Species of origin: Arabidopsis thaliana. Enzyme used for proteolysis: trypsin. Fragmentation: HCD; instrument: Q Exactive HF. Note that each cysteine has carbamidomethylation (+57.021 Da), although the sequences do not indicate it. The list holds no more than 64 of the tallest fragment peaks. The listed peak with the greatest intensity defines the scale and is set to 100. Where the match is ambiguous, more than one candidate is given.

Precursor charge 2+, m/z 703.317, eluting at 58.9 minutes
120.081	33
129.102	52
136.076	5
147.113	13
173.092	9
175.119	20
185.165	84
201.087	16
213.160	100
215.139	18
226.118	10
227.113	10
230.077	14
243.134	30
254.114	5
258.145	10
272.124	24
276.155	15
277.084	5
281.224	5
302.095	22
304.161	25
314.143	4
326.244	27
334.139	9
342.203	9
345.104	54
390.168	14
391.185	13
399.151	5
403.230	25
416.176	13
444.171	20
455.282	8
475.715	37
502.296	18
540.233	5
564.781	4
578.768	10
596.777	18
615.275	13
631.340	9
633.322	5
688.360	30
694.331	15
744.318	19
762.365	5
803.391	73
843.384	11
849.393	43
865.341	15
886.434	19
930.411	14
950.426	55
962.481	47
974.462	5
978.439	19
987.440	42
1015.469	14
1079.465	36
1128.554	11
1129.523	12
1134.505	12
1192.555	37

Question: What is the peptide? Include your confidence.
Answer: EAAFGSVETEASHA (prob. 99%)

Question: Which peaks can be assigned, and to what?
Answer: [(120.08, "immonium F"), (173.09, "a2"), (201.09, "b2"), (227.11, "y2"), (254.11, "b3-18"), (272.12, "b3"), (314.14, "y3"), (615.28, "y6"), (744.32, "y7"), (843.38, "y8"), (930.41, "y9"), (987.44, "y10"), (1134.51, "y11")]

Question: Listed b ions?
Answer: b2 and b3.

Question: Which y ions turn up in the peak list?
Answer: y2, y3, y6, y7, y8, y9, y10 and y11.

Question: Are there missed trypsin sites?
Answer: None.